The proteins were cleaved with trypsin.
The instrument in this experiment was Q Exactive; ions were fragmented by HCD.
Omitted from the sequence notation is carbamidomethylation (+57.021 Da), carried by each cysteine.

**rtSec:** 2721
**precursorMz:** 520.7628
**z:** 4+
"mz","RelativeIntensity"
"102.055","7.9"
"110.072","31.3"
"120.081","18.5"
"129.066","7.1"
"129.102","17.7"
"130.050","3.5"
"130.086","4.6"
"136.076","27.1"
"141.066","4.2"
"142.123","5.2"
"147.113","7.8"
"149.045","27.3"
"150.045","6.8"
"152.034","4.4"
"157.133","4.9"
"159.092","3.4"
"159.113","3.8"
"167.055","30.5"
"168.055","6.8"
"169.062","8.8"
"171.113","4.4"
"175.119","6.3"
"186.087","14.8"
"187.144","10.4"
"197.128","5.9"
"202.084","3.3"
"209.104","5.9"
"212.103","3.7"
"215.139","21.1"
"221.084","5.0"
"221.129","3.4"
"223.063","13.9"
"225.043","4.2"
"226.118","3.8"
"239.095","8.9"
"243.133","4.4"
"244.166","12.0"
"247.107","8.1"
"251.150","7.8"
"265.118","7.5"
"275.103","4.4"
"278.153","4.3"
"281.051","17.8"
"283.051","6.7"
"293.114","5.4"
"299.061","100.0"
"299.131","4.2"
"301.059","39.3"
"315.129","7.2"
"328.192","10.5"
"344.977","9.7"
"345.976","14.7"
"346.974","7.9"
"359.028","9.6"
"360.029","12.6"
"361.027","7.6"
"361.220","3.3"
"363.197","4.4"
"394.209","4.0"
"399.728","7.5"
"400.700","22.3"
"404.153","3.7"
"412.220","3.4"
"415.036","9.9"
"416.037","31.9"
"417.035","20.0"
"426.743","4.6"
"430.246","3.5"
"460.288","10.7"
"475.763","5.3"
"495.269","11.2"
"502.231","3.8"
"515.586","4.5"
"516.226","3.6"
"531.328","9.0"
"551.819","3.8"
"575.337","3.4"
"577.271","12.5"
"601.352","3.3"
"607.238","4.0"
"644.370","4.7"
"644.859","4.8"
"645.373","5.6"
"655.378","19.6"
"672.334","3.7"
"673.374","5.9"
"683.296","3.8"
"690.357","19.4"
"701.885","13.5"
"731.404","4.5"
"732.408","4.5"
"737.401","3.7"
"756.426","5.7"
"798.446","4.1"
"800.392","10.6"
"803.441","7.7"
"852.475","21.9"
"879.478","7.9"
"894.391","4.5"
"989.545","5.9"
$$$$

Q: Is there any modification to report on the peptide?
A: Modifications to report: none.

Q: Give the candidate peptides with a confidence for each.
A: GQEYEAGGSVIHPLNLHMK [confident, 99%]

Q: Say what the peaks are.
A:
147.113	y1
278.153	y2
852.475	y7
426.743	y7++
989.545	y8
495.269	y8++
551.819	y9++
601.352	y10++
644.859	y11++
430.246	y11+++
673.374	y12++
701.885	y13++
737.401	y14++
186.087	b2
315.129	b3
607.238	b5
129.102	y1-H2O
130.086	y1-NH3
169.062	b2-NH3
102.055	imm E
110.072	imm H
136.076	imm Y

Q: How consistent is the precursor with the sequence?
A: theoretical_mz=520.7625; error=+0.6 ppm.

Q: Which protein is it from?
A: Prenylcysteine oxidase 1 (PCYOX1, A0ABI7X930), residues 131 to 149.

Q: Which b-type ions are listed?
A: b2, b3 and b5.

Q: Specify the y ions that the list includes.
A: y1, y2, y7, y8, y9, y10, y11, y12, y13 and y14.